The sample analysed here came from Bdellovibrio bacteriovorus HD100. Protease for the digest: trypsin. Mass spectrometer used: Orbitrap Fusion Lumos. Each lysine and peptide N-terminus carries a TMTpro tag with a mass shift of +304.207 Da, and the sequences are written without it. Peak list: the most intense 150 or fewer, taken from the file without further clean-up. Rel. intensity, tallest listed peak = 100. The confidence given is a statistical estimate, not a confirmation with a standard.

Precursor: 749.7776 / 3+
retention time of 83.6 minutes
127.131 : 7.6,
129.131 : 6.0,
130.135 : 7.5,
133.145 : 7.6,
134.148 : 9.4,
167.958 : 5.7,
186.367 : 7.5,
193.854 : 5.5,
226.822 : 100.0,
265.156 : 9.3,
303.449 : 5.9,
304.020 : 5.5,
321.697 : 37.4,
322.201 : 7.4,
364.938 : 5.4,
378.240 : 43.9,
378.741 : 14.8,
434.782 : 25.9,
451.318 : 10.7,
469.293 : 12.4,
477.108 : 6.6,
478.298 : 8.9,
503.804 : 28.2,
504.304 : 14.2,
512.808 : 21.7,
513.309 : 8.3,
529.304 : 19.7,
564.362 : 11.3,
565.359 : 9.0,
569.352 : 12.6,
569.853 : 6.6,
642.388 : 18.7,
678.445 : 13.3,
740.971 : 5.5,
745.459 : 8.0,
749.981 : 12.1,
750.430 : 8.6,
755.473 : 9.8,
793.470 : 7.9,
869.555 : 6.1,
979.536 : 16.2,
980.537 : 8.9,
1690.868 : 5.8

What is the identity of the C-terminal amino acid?
Lysine (K).

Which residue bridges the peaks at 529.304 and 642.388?
A difference of 113.084 is observed; it matches leucine or isoleucine (L/I), residue mass 113.084.

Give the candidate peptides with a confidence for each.
* SHILISSLLGEDLNK: 99%

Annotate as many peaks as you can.
378.240  b4²⁺
321.697  b3²⁺
434.782  b5²⁺
512.808  b7-H2O²⁺
529.304  b2
642.388  b3
979.536  y6
378.741  b4²⁺ isotope
678.445  y3
569.352  b8-H2O²⁺
469.293  b6-H2O²⁺
451.318  y1
755.473  b4
134.148  tag reporter
265.156  b2²⁺
478.298  b6²⁺
980.537  y6 isotope
513.309  b7-H2O²⁺ isotope
793.470  y4
127.131  tag reporter
133.145  tag reporter
130.135  tag reporter
322.201  b3²⁺ isotope
569.853  b8-H2O²⁺ isotope
129.131  tag reporter

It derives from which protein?
Outer membrane lipoprotein carrier protein (lolA, Q6MGT0), residues 117 to 131.

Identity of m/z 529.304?
The peak at m/z 529.304 belongs to b2, i.e. the first 2 residues (SH), charge 1+.